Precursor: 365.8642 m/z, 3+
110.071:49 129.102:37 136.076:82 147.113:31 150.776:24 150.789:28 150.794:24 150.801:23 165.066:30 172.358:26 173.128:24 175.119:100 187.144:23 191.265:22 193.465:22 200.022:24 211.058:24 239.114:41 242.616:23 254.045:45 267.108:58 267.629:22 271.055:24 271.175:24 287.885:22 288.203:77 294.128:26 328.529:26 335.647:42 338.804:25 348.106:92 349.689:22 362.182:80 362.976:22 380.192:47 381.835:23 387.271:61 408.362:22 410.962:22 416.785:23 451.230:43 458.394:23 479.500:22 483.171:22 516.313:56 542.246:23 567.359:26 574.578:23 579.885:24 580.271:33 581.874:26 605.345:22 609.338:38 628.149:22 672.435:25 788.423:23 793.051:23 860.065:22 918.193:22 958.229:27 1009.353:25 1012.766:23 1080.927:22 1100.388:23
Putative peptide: HELAEEVIR
P(correct): 99%
PTMs: none; Calculated mass: 1094.5720 Da; Error: -1.1 ppm; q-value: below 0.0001; Measured neutral mass: 1094.571 Da
What each peak is: y1 at 175.119, y2 at 288.203, y3 at 387.271, y4 at 516.313, b2 at 267.108, b3 at 380.192, b4 at 451.230, b5 at 580.271, y2-NH3 at 271.175, b3-H2O at 362.182, a2 at 239.114, immonium H at 110.071

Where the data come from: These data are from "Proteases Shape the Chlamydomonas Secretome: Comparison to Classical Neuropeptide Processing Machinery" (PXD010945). The sample originates from Chlamydomonas reinhardtii. The sample: material: soluble secretome of mating gametes; extract: SDS-PAGE gel slice, tryptic digest. The digestion used trypsin. Data acquired on Orbitrap Fusion.